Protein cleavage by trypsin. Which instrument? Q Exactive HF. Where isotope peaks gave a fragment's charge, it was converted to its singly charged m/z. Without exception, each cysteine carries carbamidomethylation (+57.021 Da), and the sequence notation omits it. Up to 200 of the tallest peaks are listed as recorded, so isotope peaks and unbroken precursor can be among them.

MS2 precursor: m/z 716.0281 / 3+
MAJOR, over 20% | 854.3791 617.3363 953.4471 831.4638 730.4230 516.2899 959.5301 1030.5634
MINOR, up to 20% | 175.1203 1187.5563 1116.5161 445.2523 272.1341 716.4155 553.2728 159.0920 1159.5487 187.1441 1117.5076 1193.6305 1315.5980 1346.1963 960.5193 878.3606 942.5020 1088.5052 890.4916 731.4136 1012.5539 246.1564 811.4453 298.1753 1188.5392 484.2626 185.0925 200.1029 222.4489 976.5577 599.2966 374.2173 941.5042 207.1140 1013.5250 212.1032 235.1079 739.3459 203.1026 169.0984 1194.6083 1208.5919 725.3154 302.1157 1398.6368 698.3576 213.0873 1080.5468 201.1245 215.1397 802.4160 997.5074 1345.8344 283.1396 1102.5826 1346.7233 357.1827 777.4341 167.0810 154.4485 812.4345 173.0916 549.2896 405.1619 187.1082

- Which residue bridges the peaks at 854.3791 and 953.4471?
  The residue mass of valine (V) is 99.0684, which matches the gap of 99.0680.

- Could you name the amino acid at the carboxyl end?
  R (arginine).

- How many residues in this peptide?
  It contains 19 residues.

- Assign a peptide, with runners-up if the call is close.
  RDPPSWDVYAQTLTAAQAR - near certain

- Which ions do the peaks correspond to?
  m/z 159.0920: imm(W)
m/z 167.0810: internal PS-H2O
m/z 173.0916: internal TA
m/z 175.1203: y1+
m/z 185.0925: internal PS
m/z 187.1441: internal TL-CO
m/z 200.1029: internal AQ
m/z 207.1140: internal YA-CO
m/z 213.0873: internal DP
m/z 215.1397: internal TL
m/z 235.1079: internal YA
m/z 246.1564: y2+
m/z 272.1341: b2+
m/z 302.1157: internal WD
m/z 374.2173: y3+
m/z 445.2523: y4+
m/z 516.2899: y5+
m/z 553.2728: b5+
m/z 617.3363: y6+
m/z 730.4230: y7+
m/z 739.3459: b6+
m/z 831.4638: y8+
m/z 854.3791: b7+
m/z 942.5020: y9-NH3+
m/z 953.4471: b8+
m/z 959.5301: y9+
m/z 1012.5539: y10-H2O+
m/z 1030.5634: y10+
m/z 1116.5161: b9+
m/z 1159.5487: a10+
m/z 1187.5563: b10+
m/z 1193.6305: y11+
m/z 1315.5980: b11+
m/z 1398.6368: b12-H2O+

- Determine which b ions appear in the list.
  b2, b5, b6, b7, b8, b9, b10 and b11.

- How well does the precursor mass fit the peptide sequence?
  Computed m/z 716.0274, giving +1.0 ppm error.